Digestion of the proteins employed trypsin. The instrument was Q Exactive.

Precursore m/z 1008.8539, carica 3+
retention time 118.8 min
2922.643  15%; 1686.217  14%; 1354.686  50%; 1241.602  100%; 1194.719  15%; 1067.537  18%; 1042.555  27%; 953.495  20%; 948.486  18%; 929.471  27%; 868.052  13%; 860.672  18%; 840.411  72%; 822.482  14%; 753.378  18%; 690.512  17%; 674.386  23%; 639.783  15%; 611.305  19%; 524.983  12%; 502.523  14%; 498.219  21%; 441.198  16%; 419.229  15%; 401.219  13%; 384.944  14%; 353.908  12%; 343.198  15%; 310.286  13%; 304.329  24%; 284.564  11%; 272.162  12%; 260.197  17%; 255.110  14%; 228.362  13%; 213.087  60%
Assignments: {"260.197": "y2 +LK", "753.378": "y7", "840.411": "y8 +S", "953.495": "y9 +L", "1067.537": "y10 +N", "1241.602": "y12 +SS", "1354.686": "y13 +I", "419.229": "b4", "674.386": "b7 +LAA", "401.219": "b4-H2O", "929.471": "b10-H2O", "1042.555": "b11-H2O", "213.087": "internal PD", "272.162": "internal LSA", "343.198": "internal SALA", "441.198": "internal PDVE", "498.219": "internal PDVEG", "611.305": "internal PDVEGI"}
Putative peptide: FLSALAADGTIPDVEGIISSNLSSGFDSLK
Posterior probability: 90%
PTMs: none
Formula: C134H214N32O47
Monoisotopic mass: 3023.5339 Da
Explained intensity: 67%
Bond coverage: 9 of 29
Observed mass: 3023.540 Da
Order not shown by the fragments: F1-A4, L5-A7, D8-I17, S24-S28, L29-K30